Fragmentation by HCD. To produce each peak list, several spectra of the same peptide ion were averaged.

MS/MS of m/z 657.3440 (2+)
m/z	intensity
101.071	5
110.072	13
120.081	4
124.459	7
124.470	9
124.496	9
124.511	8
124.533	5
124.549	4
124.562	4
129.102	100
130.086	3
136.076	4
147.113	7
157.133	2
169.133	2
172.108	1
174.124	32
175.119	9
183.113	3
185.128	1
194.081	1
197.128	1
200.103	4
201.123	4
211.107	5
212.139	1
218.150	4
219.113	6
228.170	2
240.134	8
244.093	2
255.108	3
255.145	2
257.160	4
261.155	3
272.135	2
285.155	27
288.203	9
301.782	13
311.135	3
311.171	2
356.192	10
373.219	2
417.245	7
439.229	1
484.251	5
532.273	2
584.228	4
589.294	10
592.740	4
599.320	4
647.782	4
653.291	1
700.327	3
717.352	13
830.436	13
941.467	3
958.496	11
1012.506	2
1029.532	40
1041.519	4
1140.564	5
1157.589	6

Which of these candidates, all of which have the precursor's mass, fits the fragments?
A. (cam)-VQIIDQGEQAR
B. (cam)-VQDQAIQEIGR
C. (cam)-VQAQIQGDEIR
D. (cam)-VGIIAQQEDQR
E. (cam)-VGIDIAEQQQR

Option C. Matched fragment ions of the b and y series: 4 for A, 4 for B, 13 for C, 2 for D and 2 for E.

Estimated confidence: secure, 99%
Annotated peaks:
175.119,y1
288.203,y2
417.245,y3
532.273,y4
589.294,y5
717.352,y6
830.436,y7
958.496,y8
1029.532,y9
1157.589,y10
285.155,b2
356.192,b3
484.251,b4
700.327,y6-17
941.467,y8-17
1012.506,y9-17
1140.564,y10-17
129.102,a1
257.160,a2
172.108,QA-28 internal
200.103,QA internal
101.071,immonium Q